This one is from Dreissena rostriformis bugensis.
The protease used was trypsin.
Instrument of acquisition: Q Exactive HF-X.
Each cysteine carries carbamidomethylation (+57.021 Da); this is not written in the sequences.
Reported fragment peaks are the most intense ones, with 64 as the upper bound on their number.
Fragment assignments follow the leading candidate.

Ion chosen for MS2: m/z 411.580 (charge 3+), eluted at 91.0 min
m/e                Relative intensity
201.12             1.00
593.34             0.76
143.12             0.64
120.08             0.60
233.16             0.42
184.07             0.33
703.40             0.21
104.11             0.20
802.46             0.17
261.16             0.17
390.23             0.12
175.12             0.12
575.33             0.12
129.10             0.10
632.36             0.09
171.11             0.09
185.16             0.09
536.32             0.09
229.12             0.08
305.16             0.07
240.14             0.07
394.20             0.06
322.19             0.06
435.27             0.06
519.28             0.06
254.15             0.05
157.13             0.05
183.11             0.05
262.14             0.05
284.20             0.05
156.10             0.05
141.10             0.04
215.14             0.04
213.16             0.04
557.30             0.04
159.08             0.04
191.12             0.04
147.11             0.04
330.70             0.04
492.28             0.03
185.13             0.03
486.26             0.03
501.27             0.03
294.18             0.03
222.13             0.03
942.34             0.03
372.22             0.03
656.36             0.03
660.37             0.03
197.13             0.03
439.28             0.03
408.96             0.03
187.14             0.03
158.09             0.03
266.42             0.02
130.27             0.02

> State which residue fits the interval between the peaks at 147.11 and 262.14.
With a residue mass of 115.03, aspartate (D) matches the gap of 115.03.

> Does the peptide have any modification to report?
No, nothing to report.

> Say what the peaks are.
y1+ at 147.11, y2+ at 262.14, y3+ at 390.23, y4+ at 519.28, y5+ at 632.36, y6+ at 703.40, y7+ at 802.46, b2+ at 171.11, y1-H2O+ at 129.10, y3-H2O+ at 372.22, y4-H2O+ at 501.27, a2+ at 143.12, LVA internal at 284.20, LEKD internal at 486.26, immonium F at 120.08

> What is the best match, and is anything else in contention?
GIFLVALEKDK (prob. 0.99)

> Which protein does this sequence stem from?
Signal peptidase complex subunit 2 (DPMN_033680, A0A9D4M7G4, Dreissena polymorpha), residues 111 to 121 (shared; other genes: 1).

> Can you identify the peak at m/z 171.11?
Identity of m/z 171.11: b2+ - the first 2 residues (GI), charge 1+.

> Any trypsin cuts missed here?
Yes: after K9 (1 in all).